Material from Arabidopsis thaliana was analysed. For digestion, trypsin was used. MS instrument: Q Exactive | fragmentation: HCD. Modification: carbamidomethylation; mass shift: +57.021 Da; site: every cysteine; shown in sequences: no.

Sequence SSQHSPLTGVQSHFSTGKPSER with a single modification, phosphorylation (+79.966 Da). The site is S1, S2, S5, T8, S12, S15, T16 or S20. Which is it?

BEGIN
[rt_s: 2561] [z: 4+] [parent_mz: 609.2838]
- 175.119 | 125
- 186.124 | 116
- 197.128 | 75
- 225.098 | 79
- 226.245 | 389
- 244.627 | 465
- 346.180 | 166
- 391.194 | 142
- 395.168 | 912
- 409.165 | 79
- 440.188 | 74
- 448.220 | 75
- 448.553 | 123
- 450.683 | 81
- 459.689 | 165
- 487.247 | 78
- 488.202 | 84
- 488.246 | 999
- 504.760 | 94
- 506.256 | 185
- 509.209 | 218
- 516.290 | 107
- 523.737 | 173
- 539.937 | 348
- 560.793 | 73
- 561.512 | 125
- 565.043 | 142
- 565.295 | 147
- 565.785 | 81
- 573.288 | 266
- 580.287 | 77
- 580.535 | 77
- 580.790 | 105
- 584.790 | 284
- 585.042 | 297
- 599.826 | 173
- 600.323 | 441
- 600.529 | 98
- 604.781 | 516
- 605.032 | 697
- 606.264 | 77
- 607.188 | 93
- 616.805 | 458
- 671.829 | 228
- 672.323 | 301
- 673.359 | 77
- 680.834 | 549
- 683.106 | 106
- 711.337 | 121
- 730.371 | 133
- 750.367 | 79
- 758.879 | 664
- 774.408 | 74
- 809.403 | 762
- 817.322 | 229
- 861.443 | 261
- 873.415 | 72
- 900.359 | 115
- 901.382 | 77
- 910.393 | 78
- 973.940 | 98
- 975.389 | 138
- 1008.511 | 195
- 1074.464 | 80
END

The location is S5: SSQHS(+79.97)PLTGVQSHFSTGKPSER. The observation of b4 at 440.188 and y19+++ at 711.337 is consistent with S5 and inconsistent with S2. Supporting ion data: y15+++ at 539.937, y15++ at 809.403 and b7 at 817.322. Fit: S5, not T8. The fragment evidence, b4 at 440.188 and y19+++ at 711.337, agrees with S5 but not with S1.

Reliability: very likely, 95%
Peak labels:
mz,ion
488.246,y4
809.403,y15++
605.032,p-NH3++++
758.879,y14++
680.834,y12++
604.781,p-H2O++++
244.627,y4++
616.805,y11++
539.937,y15+++
672.323,y12-NH3++
585.042,p-H3PO4++++ M+1
584.790,p-H3PO4++++
573.288,y10++
861.443,y8
817.322,b7
671.829,y12-H2O++
509.209,b5-H3PO4
1008.511,y9
506.256,y14+++
459.689,b8++
391.194,y3
975.389,b9
730.371,y13++
175.119,y1
711.337,y19+++
186.124,internal-GK
900.359,b8-H2O
973.940,b18++
504.760,y9++
607.188,b5
488.202,b9++
450.683,b8-H2O++
1074.464,b10
409.165,b7++
225.098,internal-SH
750.367,y14-NH3++
487.247,y13+++
606.264,b6-H3PO4
901.382,b17-NH3++
673.359,y6
440.188,b4
774.408,y7